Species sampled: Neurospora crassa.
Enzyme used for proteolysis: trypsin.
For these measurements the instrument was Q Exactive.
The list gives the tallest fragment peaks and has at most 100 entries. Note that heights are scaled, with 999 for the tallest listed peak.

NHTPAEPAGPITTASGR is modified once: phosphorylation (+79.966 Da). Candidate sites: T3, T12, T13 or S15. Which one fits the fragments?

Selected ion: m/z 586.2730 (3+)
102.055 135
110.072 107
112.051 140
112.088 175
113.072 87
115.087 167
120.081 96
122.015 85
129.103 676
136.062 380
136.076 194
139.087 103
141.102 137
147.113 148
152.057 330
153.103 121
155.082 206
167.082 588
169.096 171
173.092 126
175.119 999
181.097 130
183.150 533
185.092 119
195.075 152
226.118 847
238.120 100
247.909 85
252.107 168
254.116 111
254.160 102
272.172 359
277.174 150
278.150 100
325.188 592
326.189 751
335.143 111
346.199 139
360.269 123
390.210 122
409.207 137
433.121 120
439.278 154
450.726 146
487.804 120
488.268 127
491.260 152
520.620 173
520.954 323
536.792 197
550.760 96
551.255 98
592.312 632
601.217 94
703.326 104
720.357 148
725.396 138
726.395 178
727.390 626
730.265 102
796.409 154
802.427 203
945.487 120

Evidence: b3 at 433.121, y6 at 592.312 and y8 at 802.427. Fits T3. Does not fit T12. T3 fits y5 at 491.260, y6 at 592.312 and y8 at 802.427; the alternative, T13, fails to. The assignment to T3 agrees with y5 at 491.260, y6 at 592.312 and y8 at 802.427, while the assignment to S15 does not. The location is T3: NHT[Phospho]PAEPAGPITTASGR.

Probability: 99%
Ion assignments: 175.119 [y1]; 390.210 [y4]; 491.260 [y5]; 592.312 [y6]; 802.427 [y8]; 252.107 [b2]; 433.121 [b3]; 601.217 [b5]; 730.265 [b6]; 335.143 [b3-98]; 102.055 [imm. E]; 110.072 [imm. H]; 112.088 [imm. R-17]